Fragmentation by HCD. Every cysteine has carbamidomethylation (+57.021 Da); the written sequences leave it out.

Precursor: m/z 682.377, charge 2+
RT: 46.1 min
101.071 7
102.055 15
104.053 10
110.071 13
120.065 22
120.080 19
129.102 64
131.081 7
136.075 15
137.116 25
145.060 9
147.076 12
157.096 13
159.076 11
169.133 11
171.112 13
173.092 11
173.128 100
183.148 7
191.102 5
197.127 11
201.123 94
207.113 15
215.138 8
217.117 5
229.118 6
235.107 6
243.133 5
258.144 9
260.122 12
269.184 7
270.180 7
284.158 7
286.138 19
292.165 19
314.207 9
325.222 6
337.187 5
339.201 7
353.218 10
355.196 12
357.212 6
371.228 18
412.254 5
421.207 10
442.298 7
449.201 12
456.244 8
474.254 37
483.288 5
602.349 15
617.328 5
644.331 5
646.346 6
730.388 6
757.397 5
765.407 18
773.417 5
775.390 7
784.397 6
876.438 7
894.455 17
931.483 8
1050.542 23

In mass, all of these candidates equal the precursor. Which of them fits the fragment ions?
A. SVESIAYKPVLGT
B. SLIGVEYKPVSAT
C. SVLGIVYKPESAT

The peptide is SLIGVEYKPVSAT (B).

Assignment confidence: confident, 99%
Ion assignments: y1-H2O 102.055; y1 120.065; internal-GV-CO 129.102; internal-SA-CO 131.081; Y immonium 136.075; internal-GV 157.096; internal-SA 159.076; internal-PV-CO 169.133; internal-IG 171.112; y2-H2O 173.092; a2 173.128; y2 191.102; internal-PV 197.127; b2 201.123; internal-VE 229.118; internal-VSA 258.144; y3-H2O 260.122; internal-IGV 270.180; internal-PVS 284.158; internal-GVE 286.138; internal-YK 292.165; b3 314.207; internal-KPV 325.222; b4-H2O 353.218; internal-PVSA 355.196; b4 371.228; internal-KPVS 412.254; internal-EYK 421.207; internal-GVEY 449.201; y5-H2O 456.244; y5 474.254; y6 602.349; y7 765.407; y8-H2O 876.438; y8 894.455; y10 1050.542